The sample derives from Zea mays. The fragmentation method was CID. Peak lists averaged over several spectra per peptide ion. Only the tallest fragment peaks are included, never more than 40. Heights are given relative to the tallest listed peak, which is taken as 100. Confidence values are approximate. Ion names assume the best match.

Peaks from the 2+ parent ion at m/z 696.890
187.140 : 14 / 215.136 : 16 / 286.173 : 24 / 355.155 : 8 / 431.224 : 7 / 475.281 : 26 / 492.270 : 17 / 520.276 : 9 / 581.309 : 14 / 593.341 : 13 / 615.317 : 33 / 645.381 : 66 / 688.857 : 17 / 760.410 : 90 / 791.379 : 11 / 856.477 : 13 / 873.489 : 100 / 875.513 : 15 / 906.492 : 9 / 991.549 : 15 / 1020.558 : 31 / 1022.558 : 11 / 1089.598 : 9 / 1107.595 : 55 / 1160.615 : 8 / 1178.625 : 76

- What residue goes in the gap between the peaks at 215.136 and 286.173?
  Observed difference: 71.037. Matching residue: alanine (A). Residue mass: 71.037.

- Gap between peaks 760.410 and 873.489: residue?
  Difference 113.079, in line with leucine or isoleucine (L/I) (residue mass 113.084).

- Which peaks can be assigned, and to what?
  y8 (873.489); y7 (760.410); y11 (1178.625); y6 (645.381); y10 (1107.595); y9 (1020.558); y4 (475.281); b3 (286.173); a5 (492.270); b2 (215.136); a2 (187.140); y11-NH3^2+ (581.309); b5 (520.276); y11-H2O (1160.615)

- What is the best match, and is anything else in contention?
  TLASFLN[Deamidated]GISLQK (near certain, 99%)

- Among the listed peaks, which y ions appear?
  y4, y6, y7, y8, y9, y10 and y11.

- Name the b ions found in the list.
  b2, b3 and b5.

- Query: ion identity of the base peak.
  Peak at m/z 873.489, assigned y8: the last 8 residues (LNGISLQK), charge 1+.

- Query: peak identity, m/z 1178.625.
  At m/z 1178.625: y11, corresponding to the last 11 residues (ASFLNGISLQK), charge 1+.